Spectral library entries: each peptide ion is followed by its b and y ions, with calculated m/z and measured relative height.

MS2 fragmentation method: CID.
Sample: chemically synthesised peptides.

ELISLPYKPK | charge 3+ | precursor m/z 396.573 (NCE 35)
243.134 1 b2
244.166 1 y2
268.166 1 y4^2
316.692 7 y5^2
356.218 1 b3
372.261 1 y3
373.234 8 y6^2
416.750 100 y7^2
443.250 1 b4
473.292 16 y8^2
521.303 1 b9^2
529.834 1 y9^2
535.324 1 y4
556.334 1 b5
632.377 2 y5

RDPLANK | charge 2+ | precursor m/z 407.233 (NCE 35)
147.113 11 y1
223.142 23 y4^2
241.640 1 b4^2
261.156 11 y2
272.135 61 b2
277.158 1 b5^2
329.182 100 y6^2
332.193 8 y3
334.180 2 b6^2
369.188 16 b3
445.277 4 y4
482.272 24 b4
542.330 57 y5
553.309 52 b5
657.357 1 y6
667.352 32 b6

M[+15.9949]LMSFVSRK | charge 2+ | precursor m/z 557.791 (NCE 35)
245.161 2 y4^2
261.127 44 b2
303.214 10 y2
362.211 5 y6^2
390.246 34 y3
392.167 36 b3
427.731 16 y7^2
479.199 9 b4
484.273 6 y8^2
489.314 48 y4
626.268 3 b5
636.383 36 y5
723.415 100 y6
725.336 89 b6
812.368 2 b7
854.455 34 y7
967.539 1 y8
968.469 3 b8

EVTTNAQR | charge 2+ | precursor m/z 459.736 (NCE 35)
175.119 76 y1
229.118 17 b2
244.632 13 y4^2
295.156 2 y5^2
303.178 56 y2
330.166 18 b3
345.680 100 y6^2
374.215 58 y3
395.214 12 y7^2
431.214 19 b4
488.258 53 y4
545.257 3 b5
589.305 33 y5
616.294 12 b6
690.353 58 y6
744.352 23 b7

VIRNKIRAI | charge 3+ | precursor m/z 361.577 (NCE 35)
132.102 2 y1
180.124 1 y3^2
185.134 15 b3^2
203.139 2 y2
213.160 5 b2
236.666 4 y4^2
242.156 1 b4^2
300.713 5 y5^2
306.203 5 b5^2
359.240 1 y3
362.745 1 b6^2
369.261 1 b3
435.785 78 y7^2
440.796 4 b7^2
472.324 30 y4
483.304 5 b4
492.327 100 y8^2
600.419 1 y5
611.399 6 b5
714.462 1 y6
724.483 1 b6